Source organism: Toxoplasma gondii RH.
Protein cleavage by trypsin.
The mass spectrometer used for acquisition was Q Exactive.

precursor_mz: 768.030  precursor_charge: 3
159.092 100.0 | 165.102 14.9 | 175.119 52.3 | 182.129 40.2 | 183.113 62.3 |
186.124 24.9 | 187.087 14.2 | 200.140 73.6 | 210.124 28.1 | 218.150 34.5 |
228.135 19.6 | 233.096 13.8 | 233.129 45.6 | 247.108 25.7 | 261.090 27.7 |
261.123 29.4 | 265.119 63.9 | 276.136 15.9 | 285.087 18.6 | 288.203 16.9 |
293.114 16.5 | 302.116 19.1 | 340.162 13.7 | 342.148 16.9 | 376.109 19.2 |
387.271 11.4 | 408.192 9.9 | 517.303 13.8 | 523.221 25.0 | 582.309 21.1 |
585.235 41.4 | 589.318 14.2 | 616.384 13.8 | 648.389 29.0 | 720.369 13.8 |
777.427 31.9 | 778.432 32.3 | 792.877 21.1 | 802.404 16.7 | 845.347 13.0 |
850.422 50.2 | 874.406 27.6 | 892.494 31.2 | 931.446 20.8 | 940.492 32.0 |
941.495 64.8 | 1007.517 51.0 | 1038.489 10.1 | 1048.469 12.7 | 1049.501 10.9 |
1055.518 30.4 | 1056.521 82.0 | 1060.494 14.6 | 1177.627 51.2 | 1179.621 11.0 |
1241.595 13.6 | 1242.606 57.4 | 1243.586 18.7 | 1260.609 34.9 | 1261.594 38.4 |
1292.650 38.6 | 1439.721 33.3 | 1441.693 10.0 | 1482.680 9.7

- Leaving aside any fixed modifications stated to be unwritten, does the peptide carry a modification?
  No.

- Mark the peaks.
  y2 at 218.15; y5 at 616.38; y7 at 892.49; y8 at 1007.52; y10 at 1177.63; y10²⁺ at 589.32; y11 at 1292.65; y12 at 1439.72; y12²⁺ at 720.37; y14²⁺ at 850.42; b2 at 228.14; b2-H2O at 210.12; b3-NH3 at 342.15; b5-H2O at 585.24; b7-H2O at 845.35; a2 at 200.14; internal PYF at 408.19; internal DPYF at 523.22

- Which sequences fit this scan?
  QVMEDPYFDGIDFERLEAK (99%)
Likely interfering peptide: EYWDYENFVIR [z=2] - y1 at 175.12; y2 at 288.20; b2 at 293.11; y3 at 387.27; y5 at 648.39; y6 at 777.43; y7 at 940.49; y8 at 1055.52; y9 at 1241.60